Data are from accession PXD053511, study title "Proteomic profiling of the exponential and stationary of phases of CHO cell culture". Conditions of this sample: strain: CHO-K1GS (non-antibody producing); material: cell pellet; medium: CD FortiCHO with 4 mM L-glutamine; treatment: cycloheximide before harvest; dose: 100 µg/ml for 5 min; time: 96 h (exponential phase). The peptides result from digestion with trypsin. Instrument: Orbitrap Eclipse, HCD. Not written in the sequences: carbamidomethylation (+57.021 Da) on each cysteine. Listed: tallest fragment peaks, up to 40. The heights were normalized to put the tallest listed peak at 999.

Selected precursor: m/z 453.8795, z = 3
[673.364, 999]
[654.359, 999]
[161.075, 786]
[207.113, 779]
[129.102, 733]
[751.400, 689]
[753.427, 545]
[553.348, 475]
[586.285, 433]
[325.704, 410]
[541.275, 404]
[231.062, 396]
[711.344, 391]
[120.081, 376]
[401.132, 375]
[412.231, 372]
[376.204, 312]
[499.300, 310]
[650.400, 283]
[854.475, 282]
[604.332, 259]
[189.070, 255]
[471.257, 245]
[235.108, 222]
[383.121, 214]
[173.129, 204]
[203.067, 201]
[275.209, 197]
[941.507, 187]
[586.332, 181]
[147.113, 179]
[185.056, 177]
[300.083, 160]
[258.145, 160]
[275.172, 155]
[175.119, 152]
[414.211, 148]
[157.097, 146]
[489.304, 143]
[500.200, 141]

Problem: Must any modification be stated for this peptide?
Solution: None to report.

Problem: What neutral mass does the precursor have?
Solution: Neutral mass: 1358.617 Da; formula: (m/z − 1.00728) × 3.

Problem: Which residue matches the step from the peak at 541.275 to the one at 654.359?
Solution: The observed gap, 113.084, agrees with the residue mass of leucine or isoleucine (L/I), 113.084.

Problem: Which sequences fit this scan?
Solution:
#1 GMDDSTVLEHQK - confident, 99%

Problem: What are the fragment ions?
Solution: 129.102 (y1-18) | 147.113 (y1) | 161.075 (a2) | 189.070 (b2) | 258.145 (y2-17) | 275.172 (y2) | 412.231 (y3) | 471.257 (y8^2) | 541.275 (y4) | 586.285 (y10^2) | 654.359 (y5) | 753.427 (y6) | 854.475 (y7) | 941.507 (y8)
Probable second peptide in the scan: ERQPAEPPAPLR/3 at m/z 454.25, with 175.119 (y1) | 414.211 (b3) | 553.348 (y5) | 650.400 (y6) | 711.344 (b6)